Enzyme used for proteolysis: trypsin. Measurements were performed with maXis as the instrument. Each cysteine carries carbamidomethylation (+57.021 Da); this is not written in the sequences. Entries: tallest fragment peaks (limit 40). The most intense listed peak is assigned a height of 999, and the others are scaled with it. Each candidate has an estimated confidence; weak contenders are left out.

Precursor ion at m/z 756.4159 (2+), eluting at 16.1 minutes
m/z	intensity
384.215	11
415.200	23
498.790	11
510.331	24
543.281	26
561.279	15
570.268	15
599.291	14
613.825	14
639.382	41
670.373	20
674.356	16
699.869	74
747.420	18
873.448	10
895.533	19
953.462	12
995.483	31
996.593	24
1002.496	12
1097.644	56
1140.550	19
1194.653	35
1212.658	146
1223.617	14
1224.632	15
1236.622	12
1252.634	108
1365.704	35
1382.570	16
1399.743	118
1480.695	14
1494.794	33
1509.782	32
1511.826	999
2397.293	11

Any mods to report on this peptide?
No, nothing to report.

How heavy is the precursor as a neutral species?
The calculation (m/z − 1.00728) × 2 returns 1510.817 Da.

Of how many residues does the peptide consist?
Peptide length = 12 residues.

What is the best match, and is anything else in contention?
IWDTTQKEHLLK (prob. 99%)

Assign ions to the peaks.
1511.826 p
1212.658 y(10)
1252.634 b(10)
699.869 y(11)^2
1097.644 y(9)
639.382 y(5)
1365.704 b(11)
1194.653 y(10)-H2O
510.331 y(4)
996.593 y(8)
415.200 b(3)
895.533 y(7)
747.420 p-H2O^2
674.356 b(11)-H2O^2
561.279 b(9)-H2O^2
1224.632 a(10)
570.268 b(9)^2
599.291 b(5)-H2O
1002.496 b(8)
498.790 y(8)^2
873.448 b(7)